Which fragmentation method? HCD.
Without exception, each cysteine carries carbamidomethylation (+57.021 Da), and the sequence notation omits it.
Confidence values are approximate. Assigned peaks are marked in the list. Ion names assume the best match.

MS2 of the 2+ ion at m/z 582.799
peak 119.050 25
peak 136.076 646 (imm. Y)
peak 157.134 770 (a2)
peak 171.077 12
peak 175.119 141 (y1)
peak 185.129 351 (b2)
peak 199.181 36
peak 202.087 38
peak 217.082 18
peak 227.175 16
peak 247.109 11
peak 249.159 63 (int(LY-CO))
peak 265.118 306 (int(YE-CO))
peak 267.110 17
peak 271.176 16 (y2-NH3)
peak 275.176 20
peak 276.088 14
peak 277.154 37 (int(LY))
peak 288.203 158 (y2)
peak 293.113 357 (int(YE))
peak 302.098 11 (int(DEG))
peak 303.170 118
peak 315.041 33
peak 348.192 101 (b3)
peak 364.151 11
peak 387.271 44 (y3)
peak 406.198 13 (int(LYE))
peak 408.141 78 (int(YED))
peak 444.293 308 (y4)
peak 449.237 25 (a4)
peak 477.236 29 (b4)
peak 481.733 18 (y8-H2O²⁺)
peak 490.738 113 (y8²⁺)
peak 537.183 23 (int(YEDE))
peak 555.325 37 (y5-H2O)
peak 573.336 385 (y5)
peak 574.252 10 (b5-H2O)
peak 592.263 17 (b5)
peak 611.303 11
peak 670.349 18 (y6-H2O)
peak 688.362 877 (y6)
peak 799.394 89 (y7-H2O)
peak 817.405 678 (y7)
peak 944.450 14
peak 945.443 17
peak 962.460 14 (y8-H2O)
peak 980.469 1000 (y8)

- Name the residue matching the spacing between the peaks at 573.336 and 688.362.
  Spacing 115.026 -> aspartate (D), residue mass 115.027.

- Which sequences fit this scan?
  {"ALYEDEGVIR": 0.99}

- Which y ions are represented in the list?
  y1, y2, y3, y4, y5, y6, y7 and y8.

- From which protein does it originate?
  NCK-interacting protein with SH3 domain (NCKIPSD, Q9NZQ3), residues 402 to 411.

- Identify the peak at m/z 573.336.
  Peak m/z 573.336 -> y5: the last 5 residues (EGVIR), charge 1+.